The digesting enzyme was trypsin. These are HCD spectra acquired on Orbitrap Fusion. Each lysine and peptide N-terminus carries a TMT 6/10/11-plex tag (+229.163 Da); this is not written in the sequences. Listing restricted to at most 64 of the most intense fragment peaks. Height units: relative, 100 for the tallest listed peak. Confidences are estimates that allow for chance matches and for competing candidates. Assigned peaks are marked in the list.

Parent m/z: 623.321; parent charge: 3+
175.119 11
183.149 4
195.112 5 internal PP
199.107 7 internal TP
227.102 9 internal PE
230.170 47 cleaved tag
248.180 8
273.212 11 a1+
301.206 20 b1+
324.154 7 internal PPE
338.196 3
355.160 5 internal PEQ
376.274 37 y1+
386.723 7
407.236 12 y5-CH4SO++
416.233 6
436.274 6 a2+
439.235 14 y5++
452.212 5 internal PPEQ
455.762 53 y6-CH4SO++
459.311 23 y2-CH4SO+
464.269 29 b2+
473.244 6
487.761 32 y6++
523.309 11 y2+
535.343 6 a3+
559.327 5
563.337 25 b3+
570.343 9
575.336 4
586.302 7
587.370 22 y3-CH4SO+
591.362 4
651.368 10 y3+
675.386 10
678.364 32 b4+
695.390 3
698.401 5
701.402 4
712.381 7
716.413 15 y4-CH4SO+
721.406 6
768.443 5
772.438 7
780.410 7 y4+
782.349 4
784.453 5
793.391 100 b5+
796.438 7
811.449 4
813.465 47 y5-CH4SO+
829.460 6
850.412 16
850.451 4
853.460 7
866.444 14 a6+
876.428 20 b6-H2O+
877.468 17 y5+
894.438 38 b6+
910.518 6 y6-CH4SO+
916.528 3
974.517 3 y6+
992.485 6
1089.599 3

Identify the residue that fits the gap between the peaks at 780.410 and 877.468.
The residue mass of proline (P) is 97.053, which matches the gap of 97.058.

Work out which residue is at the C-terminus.
Lysine, K.

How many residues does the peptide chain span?
Residues: 12.

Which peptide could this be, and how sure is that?
  AYVDDTPPEQM(+15.99)K (prob. 0.99)

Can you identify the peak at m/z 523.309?
That peak, m/z 523.309, is y2+: the last 2 residues (MK), charge 1+.

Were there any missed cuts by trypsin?
It has none.